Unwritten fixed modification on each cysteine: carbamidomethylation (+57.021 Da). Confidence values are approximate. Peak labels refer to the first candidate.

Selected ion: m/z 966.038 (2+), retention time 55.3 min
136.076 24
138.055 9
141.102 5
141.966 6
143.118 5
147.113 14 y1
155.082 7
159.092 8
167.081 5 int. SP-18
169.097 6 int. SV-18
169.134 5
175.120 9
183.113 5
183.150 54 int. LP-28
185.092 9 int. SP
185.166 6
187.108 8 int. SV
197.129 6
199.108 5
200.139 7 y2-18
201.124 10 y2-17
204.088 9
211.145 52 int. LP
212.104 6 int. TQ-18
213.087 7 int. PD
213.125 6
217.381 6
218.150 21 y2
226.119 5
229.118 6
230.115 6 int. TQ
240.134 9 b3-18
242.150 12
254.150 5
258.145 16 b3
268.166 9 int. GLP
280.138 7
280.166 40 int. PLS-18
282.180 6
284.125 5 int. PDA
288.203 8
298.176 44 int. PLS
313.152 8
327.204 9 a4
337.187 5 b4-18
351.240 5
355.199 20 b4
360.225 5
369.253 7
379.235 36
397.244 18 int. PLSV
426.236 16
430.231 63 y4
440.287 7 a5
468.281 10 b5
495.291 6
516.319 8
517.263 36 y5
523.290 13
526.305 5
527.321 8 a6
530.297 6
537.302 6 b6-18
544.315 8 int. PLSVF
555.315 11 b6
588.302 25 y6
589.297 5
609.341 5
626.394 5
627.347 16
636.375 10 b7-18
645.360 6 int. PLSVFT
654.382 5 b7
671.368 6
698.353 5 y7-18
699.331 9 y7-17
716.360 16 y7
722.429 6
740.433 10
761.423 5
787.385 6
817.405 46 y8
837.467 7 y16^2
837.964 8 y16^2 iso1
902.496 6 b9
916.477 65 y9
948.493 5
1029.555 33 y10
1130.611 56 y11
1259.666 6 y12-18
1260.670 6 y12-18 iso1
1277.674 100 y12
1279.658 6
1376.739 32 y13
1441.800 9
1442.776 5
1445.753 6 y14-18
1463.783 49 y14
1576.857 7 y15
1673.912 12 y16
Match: SGLPLSVFTIVTQASPDAK
Conf.: confident
Mods: none
Elemental formula: C87H143N21O28
Share of listed intensity explained: 74%
Backbone bonds with an ion: 15 of 18

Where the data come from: Sample details: material: dried whole insect powder. Digested with trypsin. Spectra were acquired on Q Exactive HF.